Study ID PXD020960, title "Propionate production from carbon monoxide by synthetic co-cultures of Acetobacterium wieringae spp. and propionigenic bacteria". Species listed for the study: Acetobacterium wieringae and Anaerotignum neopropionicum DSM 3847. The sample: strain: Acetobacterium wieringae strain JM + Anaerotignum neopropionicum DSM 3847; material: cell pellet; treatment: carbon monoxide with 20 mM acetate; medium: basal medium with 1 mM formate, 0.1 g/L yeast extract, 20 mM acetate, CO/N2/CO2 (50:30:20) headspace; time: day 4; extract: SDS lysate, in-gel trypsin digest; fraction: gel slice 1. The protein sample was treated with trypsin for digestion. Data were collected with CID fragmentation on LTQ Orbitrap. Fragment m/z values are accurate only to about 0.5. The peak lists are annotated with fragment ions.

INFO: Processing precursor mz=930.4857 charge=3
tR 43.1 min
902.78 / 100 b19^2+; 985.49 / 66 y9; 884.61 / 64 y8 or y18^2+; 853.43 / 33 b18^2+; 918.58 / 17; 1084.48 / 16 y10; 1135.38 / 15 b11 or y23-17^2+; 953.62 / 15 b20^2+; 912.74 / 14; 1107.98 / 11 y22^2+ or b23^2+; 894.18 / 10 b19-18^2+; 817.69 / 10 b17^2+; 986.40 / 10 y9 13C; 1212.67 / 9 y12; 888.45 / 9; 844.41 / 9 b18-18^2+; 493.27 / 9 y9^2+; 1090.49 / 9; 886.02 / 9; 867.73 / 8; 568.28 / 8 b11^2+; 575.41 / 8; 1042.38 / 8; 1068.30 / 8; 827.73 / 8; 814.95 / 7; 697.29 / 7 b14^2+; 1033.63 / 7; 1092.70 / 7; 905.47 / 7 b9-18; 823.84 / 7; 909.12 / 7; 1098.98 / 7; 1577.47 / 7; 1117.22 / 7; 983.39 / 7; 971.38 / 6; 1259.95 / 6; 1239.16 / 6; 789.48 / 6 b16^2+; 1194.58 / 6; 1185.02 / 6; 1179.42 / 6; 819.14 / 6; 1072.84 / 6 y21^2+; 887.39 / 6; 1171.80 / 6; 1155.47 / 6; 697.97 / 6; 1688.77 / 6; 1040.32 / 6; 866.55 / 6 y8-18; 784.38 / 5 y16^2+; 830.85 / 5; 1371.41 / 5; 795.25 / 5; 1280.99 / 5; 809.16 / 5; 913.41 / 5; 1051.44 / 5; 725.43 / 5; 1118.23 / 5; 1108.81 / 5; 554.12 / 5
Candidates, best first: {"TTAETAANYVLSNGALGAVTPVLQADNK": "strong, 90%"}
PTMs: none; Elemental formula: C120H197N33O43; Mass error: +3.9 ppm; Intensity explained: 59%; From protein: Clostridial hydrophobic W (FXB42_07820, A0A5D0WNU2); Location: 280-307; Organism: Acetobacterium wieringae; Neutral mass: 2788.435 Da; Order not fixed by the main ion series: T1-A7, N8-L11, N13-G14, A15-L16, P21-K28